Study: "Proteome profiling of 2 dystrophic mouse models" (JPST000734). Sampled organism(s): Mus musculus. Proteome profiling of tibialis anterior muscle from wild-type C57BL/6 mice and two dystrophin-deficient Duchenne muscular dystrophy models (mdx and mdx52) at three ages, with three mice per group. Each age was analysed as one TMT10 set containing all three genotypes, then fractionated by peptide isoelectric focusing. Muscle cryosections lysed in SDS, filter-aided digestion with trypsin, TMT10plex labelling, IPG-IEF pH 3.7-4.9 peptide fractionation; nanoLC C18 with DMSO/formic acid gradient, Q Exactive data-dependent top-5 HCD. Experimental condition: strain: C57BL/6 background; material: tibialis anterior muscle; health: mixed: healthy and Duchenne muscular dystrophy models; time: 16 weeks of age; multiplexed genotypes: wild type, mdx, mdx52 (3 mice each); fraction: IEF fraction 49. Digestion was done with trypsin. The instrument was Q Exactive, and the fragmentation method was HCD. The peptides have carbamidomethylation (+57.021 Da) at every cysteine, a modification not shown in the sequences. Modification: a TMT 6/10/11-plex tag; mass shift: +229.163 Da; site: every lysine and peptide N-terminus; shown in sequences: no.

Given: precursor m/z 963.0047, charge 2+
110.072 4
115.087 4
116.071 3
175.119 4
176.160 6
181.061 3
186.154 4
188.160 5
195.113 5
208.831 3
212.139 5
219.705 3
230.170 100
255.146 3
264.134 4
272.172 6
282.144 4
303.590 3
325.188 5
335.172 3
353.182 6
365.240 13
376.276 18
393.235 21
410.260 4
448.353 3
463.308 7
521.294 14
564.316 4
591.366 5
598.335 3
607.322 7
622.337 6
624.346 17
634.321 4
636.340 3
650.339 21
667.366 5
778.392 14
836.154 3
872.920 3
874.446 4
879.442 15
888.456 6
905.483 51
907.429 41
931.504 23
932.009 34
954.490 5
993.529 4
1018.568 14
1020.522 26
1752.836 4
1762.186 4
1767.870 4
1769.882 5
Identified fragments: 175.119 [y1 +R]; 272.172 [y2 +P]; 624.346 [y6]; 905.483 [y9 +PPS]; 1018.568 [y10 +L]; 393.235 [b1 +Y]; 521.294 [b2 +Q]; 650.339 [b3 +E]; 778.392 [b4 +Q]; 907.429 [b5 +E]; 1020.522 [b6 +L]; 255.146 [y2-NH3]; 607.322 [y6-NH3]; 888.456 [y9-NH3]; 365.240 [a1]; 622.337 [a3]; 879.442 [a5]; 954.490 [p-NH3++]; 195.113 [int PP]; 264.134 [int PPS-H2O]; 282.144 [int PPS]; 353.182 [int PPSA]; 230.170 [intact tag]
Call: YQEQELPPSPPSAPR (very high, 99%)
Modified residues: only the fixed ones | Calculated mass: 1923.9893 Da | Precursor mass error: +2.9 ppm | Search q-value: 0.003 | Source protein: Ras-related protein R-Ras (Rras, P10833) | Residues: 193-207 | Measured neutral mass: 1923.995 Da